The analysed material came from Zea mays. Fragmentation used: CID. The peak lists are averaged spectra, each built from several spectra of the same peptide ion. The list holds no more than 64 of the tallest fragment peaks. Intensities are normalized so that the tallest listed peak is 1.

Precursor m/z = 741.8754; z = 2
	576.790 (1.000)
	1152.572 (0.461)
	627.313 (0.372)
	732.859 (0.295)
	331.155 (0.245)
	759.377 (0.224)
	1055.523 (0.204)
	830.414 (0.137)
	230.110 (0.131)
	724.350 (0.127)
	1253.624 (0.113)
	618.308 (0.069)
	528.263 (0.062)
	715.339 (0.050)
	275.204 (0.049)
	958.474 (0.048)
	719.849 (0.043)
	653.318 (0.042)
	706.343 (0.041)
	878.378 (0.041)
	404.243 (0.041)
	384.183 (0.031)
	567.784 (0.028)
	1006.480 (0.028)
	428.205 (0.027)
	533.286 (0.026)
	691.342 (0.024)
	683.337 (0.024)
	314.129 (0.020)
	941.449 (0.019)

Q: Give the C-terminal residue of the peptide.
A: Lysine [K].

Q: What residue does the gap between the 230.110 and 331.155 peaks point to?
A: A residue mass of 101.048, that of threonine (T), matches the observed gap of 101.045.

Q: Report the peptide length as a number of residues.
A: 13 residues.

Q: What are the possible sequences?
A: TQTPPQAPEEEKK (prob. 99%)

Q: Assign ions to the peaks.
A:
- 576.790: y10^2
- 1152.572: y10
- 627.313: y11^2
- 732.859: p-18^2
- 331.155: b3
- 759.377: y6
- 1055.523: y9
- 830.414: y7
- 230.110: b2
- 724.350: b7
- 1253.624: y11
- 618.308: y11-18^2
- 528.263: y9^2
- 275.204: y2
- 958.474: y8
- 653.318: b6
- 706.343: b7-18
- 404.243: y3
- 567.784: y10-18^2
- 428.205: b4
- 533.286: y4
- 691.342: y12^2
- 314.129: b3-17
- 941.449: y8-17

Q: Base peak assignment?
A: The signal at m/z 576.790 is annotated y10^2: the last 10 residues (PPQAPEEEKK), charge 2+.

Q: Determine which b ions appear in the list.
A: b2, b3, b4, b6 and b7.

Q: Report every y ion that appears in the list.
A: y2, y3, y4, y6, y7, y8, y9, y10, y11 and y12.

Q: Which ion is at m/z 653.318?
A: m/z 653.318 is labelled b6, which refers to the first 6 residues (TQTPPQ), charge 1+.